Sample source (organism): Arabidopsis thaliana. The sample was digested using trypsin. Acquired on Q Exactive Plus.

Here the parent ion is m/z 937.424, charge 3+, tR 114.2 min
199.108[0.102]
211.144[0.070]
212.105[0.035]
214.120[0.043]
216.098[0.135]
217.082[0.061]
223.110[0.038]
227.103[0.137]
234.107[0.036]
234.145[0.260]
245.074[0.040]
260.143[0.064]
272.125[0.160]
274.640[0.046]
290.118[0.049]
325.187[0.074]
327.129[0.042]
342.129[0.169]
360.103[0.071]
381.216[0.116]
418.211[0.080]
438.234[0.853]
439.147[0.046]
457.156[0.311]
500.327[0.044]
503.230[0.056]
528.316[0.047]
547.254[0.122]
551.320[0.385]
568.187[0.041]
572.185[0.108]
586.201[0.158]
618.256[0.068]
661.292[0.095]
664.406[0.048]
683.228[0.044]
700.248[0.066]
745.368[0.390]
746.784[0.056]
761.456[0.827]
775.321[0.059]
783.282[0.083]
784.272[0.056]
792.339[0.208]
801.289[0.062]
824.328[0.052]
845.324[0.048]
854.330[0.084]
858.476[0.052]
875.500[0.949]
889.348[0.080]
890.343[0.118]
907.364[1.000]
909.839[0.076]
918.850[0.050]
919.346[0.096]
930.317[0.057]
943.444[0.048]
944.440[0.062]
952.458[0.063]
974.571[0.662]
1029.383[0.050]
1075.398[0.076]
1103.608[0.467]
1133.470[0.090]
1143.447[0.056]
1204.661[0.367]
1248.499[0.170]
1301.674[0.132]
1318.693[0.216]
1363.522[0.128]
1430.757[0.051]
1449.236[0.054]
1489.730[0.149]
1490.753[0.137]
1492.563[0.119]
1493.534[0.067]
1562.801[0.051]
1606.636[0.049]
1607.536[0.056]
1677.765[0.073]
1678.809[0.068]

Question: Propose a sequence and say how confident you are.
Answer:
#1 TGMKENMDPEDDENTEVNPLLGFSK [99%]

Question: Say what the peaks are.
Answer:
m/z 199.108: int. PE-CO
m/z 211.144: int. PL
m/z 212.105: int. NP
m/z 214.120: int. VN
m/z 216.098: int. NT
m/z 227.103: int. PE
m/z 234.145: y2
m/z 260.143: int. MK
m/z 290.118: b3
m/z 325.187: int. NPL
m/z 342.129: int. DPE
m/z 360.103: int. EDD
m/z 381.216: y3
m/z 418.211: b4
m/z 438.234: y4
m/z 457.156: int. DPED
m/z 503.230: int. MKEN
m/z 528.316: int. PLLGF
m/z 547.254: b5
m/z 551.320: y5
m/z 586.201: int. PEDDE
m/z 661.292: b6
m/z 664.406: y6
m/z 700.248: int. PEDDEN
m/z 746.784: b13++
m/z 761.456: y7
m/z 775.321: b7-NH3
m/z 792.339: b7
m/z 845.324: b15-H2O++
m/z 854.330: b15++
m/z 858.476: y8-NH3
m/z 875.500: y8
m/z 889.348: b8-H2O
m/z 890.343: b8-NH3
m/z 907.364: b8
m/z 909.839: b16-H2O++
m/z 918.850: b16++
m/z 919.346: b16++ 13C
m/z 943.444: y17-H2O++
m/z 952.458: y17++
m/z 974.571: y9
m/z 1103.608: y10
m/z 1133.470: b10
m/z 1204.661: y11
m/z 1248.499: b11
m/z 1301.674: y12-NH3
m/z 1318.693: y12
m/z 1363.522: b12
m/z 1492.563: b13

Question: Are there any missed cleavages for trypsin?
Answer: 1 missed: after K4.

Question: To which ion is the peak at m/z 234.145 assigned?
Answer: For m/z 234.145, the assignment is y2: the last 2 residues (SK), charge 1+.

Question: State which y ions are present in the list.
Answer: y2, y3, y4, y5, y6, y7, y8, y9, y10, y11, y12 and y17.